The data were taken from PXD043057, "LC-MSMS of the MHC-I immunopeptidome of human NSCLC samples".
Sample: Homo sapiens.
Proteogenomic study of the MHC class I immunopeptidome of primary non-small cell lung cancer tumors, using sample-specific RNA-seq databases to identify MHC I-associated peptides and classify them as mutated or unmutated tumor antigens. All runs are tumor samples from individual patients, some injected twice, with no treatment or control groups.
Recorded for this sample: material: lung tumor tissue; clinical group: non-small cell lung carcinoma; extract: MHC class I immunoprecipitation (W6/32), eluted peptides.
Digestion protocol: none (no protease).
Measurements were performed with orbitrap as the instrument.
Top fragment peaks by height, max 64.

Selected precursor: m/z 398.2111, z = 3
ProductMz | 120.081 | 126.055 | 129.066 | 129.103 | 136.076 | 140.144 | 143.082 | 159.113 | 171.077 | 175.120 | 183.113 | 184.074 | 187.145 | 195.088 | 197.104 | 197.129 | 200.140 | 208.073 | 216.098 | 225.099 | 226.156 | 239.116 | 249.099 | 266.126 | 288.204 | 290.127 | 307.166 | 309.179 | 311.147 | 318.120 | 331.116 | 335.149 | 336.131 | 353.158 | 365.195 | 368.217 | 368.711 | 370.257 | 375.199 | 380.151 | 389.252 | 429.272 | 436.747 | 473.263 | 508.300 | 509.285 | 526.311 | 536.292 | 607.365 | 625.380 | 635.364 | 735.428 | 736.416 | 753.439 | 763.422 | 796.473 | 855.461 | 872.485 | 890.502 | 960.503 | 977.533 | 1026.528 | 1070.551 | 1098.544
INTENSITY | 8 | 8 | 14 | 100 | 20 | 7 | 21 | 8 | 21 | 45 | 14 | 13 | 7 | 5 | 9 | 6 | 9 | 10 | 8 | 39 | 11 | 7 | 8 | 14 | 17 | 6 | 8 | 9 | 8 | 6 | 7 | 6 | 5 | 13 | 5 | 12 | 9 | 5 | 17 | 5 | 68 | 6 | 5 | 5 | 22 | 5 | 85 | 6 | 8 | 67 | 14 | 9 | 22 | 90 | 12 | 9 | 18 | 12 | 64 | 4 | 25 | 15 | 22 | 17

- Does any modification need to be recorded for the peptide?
  No, none.

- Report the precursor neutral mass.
  1191.611 Da; that is (m/z − 1.00728) times 3.

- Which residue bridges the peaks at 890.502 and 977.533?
  Gap 87.031: serine (S), residue mass 87.032.

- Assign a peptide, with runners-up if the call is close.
  NTSHQVHTLR
ID confidence: near certain, 99%

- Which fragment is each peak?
  y1: 175.120
internal SH-CO: 197.104
b2: 216.098
internal SH: 225.099
internal HT: 239.116
internal HQ: 266.126
y2: 288.204
internal SHQ-H2O: 335.149
internal SHQ: 353.158
internal HQV: 365.195
y6-H2O++: 368.217
y6-NH3++: 368.711
y3: 389.252
y7-H2O++: 436.747
y4-H2O: 508.300
y4-NH3: 509.285
y4: 526.311
y5-H2O: 607.365
y5: 625.380
y6-H2O: 735.428
y6-NH3: 736.416
y6: 753.439
y7-H2O: 872.485
y7: 890.502
y8-NH3: 960.503
y8: 977.533

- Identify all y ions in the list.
  y1, y2, y3, y4, y5, y6, y7 and y8.

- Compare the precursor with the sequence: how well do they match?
  With a calculated m/z of 398.2109, the error comes to +0.5 ppm.

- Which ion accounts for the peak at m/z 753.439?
  The peak at m/z 753.439 is y6: the last 6 residues (QVHTLR), charge 1+.